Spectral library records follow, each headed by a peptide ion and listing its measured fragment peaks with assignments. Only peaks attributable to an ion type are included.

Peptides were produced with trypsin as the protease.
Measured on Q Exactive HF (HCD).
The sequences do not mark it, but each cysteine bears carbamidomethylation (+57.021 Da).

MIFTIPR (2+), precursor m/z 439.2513
```
pic 104.05 / 99 "Imm-M"
pic 120.08 / 192 "Imm-F"
pic 175.12 / 76 "y1+"
pic 217.14 / 865 "a2+"
pic 221.13 / 584 "int FT-CO"
pic 245.13 / 130 "b2+"
pic 249.12 / 102 "int FT"
pic 255.14 / 145 "y2-NH3+"
pic 272.17 / 73 "y2+"
pic 385.25 / 36 "y3+"
pic 486.30 / 253 "y4+"
pic 615.36 / 27 "y5-H2O+"
pic 633.37 / 1000 "y5+"
pic 746.45 / 121 "y6+"
```
Match probability: 99%

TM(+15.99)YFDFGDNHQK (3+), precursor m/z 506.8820
```
pic 101.07 / 49 "Imm-Q"
pic 110.07 / 64 "Imm-H"
pic 120.08 / 1000 "Imm-F"
pic 129.10 / 362 "y1-H2O+"
pic 130.09 / 93 "y1-NH3+"
pic 136.08 / 370 "Imm-Y"
pic 147.11 / 211 "y1+"
pic 185.09 / 170 "b2-CH4SO+"
pic 231.08 / 45 "b2-H2O+"
pic 249.09 / 203 "b2+"
pic 258.15 / 61 "y2-NH3+"
pic 423.20 / 51 "y7++"
pic 426.17 / 65 "int YFD"
pic 554.25 / 45 "y9++"
pic 641.31 / 50 "y5+"
pic 698.32 / 187 "y6+"
pic 845.40 / 50 "y7+"
pic 960.42 / 201 "y8+"
```
Match probability: 99%

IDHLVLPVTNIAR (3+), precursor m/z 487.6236
```
pic 110.07 / 40 "Imm-H"
pic 169.13 / 236 "int PV-CO"
pic 175.12 / 144 "y1+"
pic 197.13 / 59 "int PV"
pic 216.10 / 41 "int TN"
pic 246.16 / 143 "y2+"
pic 350.22 / 30 "int HLV"
pic 359.24 / 61 "y3+"
pic 366.18 / 228 "b3+"
pic 376.72 / 40 "y7-H2O++"
pic 385.73 / 147 "y7++"
pic 394.74 / 141 "b7++"
pic 456.26 / 39 "y4-NH3+"
pic 465.25 / 38 "int DHLV"
pic 473.28 / 372 "y4+"
pic 479.26 / 214 "b4+"
pic 550.33 / 37 "a5+"
pic 557.30 / 52 "y5-NH3+"
pic 574.33 / 1000 "y5+"
pic 578.33 / 508 "b5+"
pic 673.40 / 246 "y6+"
pic 691.41 / 534 "b6+"
pic 770.45 / 228 "y7+"
```
Match probability: 99%

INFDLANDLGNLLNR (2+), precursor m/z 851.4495
```
pic 120.08 / 201 "Imm-F"
pic 175.12 / 175 "y1+"
pic 200.14 / 63 "a2+"
pic 211.11 / 70 "b2-NH3+"
pic 228.13 / 828 "b2+"
pic 229.12 / 46 "int DL"
pic 234.12 / 73 "int NF-CO"
pic 262.12 / 230 "int NF"
pic 263.10 / 73 "int FD"
pic 272.13 / 39 "y2-NH3+"
pic 289.16 / 364 "y2+"
pic 300.15 / 45 "int DLA"
pic 375.20 / 56 "b3+"
pic 376.19 / 65 "int FDL"
pic 377.14 / 312 "int NFD"
pic 402.25 / 284 "y3+"
pic 473.20 / 205 "b4-NH3+"
pic 490.23 / 541 "b4+"
pic 515.33 / 92 "y4+"
pic 575.32 / 71 "a5+"
pic 603.31 / 63 "b5+"
pic 629.37 / 152 "y5+"
pic 674.35 / 50 "b6+"
pic 686.39 / 561 "y6+"
pic 799.48 / 441 "y7+"
pic 842.93 / 46 "p-NH3++"
pic 914.50 / 368 "y8+"
pic 1011.51 / 64 "y9-NH3+"
pic 1028.55 / 724 "y9+"
pic 1099.59 / 1000 "y10+"
pic 1212.66 / 343 "y11+"
pic 1327.68 / 360 "y12+"
pic 1474.77 / 285 "y13+"
```
Match probability: 99%

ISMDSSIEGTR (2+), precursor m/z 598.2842
```
pic 104.05 / 324 "Imm-M"
pic 173.13 / 415 "a2+"
pic 175.12 / 99 "y1+"
pic 183.11 / 45 "b2-H2O+"
pic 191.08 / 122 "int SM-CO"
pic 201.07 / 24 "int SM-H2O"
pic 201.12 / 515 "b2+"
pic 219.08 / 124 "int SM"
pic 247.07 / 126 "int MD"
pic 276.17 / 25 "y2+"
pic 314.15 / 78 "b3-H2O+"
pic 333.19 / 263 "y3+"
pic 334.11 / 154 "int SMD"
pic 429.18 / 25 "b4-H2O+"
pic 447.19 / 35 "b4+"
pic 462.23 / 238 "y4+"
pic 575.32 / 166 "y5+"
pic 662.35 / 319 "y6+"
pic 749.38 / 635 "y7+"
pic 846.40 / 39 "y8-H2O+"
pic 864.41 / 830 "y8+"
pic 995.45 / 776 "y9+"
pic 1064.47 / 107 "y10-H2O+"
pic 1082.48 / 1000 "y10+"
```
Match probability: 99%

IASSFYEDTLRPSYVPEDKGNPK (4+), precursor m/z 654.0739
```
pic 120.08 / 1000 "Imm-F"
pic 129.10 / 66 "y1-H2O+"
pic 136.08 / 426 "Imm-Y"
pic 147.08 / 144 "int SS-CO"
pic 157.13 / 818 "a2+"
pic 175.07 / 64 "int SS"
pic 185.13 / 843 "b2+"
pic 207.11 / 198 "int SF-CO"
pic 235.11 / 80 "int SF"
pic 244.17 / 73 "y2+"
pic 272.16 / 84 "b3+"
pic 304.13 / 336 "int SSF-H2O"
pic 322.14 / 184 "int SSF"
pic 348.16 / 49 "int PSY"
pic 442.73 / 530 "y8++"
pic 543.32 / 159 "y5+"
pic 658.36 / 59 "y6+"
pic 703.34 / 82 "y18+++"
pic 743.89 / 67 "y13++"
pic 752.36 / 78 "y19+++"
pic 787.39 / 61 "y7+"
pic 810.39 / 56 "y21+++"
pic 866.44 / 43 "y8-H2O+"
pic 884.45 / 815 "y8+"
pic 908.46 / 216 "y16++"
pic 972.99 / 326 "y17++"
pic 1054.52 / 337 "y18++"
pic 1128.05 / 148 "y19++"
```
Match probability: 99%